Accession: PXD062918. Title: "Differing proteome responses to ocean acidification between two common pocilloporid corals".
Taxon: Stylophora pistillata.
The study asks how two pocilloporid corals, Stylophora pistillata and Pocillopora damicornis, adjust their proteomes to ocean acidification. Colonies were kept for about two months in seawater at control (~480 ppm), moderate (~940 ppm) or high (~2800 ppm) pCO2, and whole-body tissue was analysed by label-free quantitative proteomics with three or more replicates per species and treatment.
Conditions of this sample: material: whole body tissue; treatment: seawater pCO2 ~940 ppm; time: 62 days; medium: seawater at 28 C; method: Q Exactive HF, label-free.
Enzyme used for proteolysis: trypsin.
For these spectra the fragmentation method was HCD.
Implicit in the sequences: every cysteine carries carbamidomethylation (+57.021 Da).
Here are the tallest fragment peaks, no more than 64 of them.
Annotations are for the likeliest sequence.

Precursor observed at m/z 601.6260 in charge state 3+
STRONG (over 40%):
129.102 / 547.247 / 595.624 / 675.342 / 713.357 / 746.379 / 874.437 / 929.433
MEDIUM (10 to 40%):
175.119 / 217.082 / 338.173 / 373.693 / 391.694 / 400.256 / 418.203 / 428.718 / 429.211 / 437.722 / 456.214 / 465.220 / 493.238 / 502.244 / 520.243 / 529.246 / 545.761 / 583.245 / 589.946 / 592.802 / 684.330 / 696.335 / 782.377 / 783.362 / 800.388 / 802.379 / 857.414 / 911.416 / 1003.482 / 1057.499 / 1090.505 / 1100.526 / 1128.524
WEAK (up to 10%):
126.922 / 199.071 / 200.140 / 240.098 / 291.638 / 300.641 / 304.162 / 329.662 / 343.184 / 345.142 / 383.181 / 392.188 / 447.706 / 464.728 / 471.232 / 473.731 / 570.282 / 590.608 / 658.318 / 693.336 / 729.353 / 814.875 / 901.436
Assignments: y1 at 175.119, y2 at 304.162, y3 at 418.203, y4 at 547.247, y5 at 675.342, y5++ at 338.173, y6 at 746.379, y6++ at 373.693, y7 at 874.437, y7++ at 437.722, y8 at 1003.482, y8++ at 502.244, y9 at 1090.505, y9++ at 545.761, y13++ at 802.379, b4 at 471.232, b5++ at 300.641, b6 at 713.357, b7 at 800.388, b8 at 929.433, b8++ at 465.220, b9 at 1057.499, b9++ at 529.246, b10 at 1128.524, b12++ at 693.336, b14++ at 814.875, y5-NH3 at 658.318, y5-NH3++ at 329.662, y6-NH3 at 729.353, y7-NH3 at 857.414, y7-H2O++ at 428.718, y7-NH3++ at 429.211, y8-H2O++ at 493.238, b5-NH3 at 583.245, b5-H2O++ at 291.638, b6-NH3 at 696.335, b7-H2O at 782.377, b7-NH3 at 783.362, b7-H2O++ at 391.694, b7-NH3++ at 392.188, b8-H2O at 911.416, b8-H2O++ at 456.214, b9-H2O++ at 520.243, b12-H2O++ at 684.330, a8 at 901.436, a10 at 1100.526, p-H2O+++ at 595.624, internal SE-H2O at 199.071, internal AK at 200.140, internal SE at 217.082, internal SEQ at 345.142
Sequence: QARDEISEQAKENER (0.99)
PTMs: none | Monoisotopic mass: 1801.8555 Da | Backbone bonds with an ion: 12 of 14 | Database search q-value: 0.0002 | Source protein: Myosin-10 (Myh10, A0A2B4SU04) | Protein positions: 1721-1735 | Species: Stylophora pistillata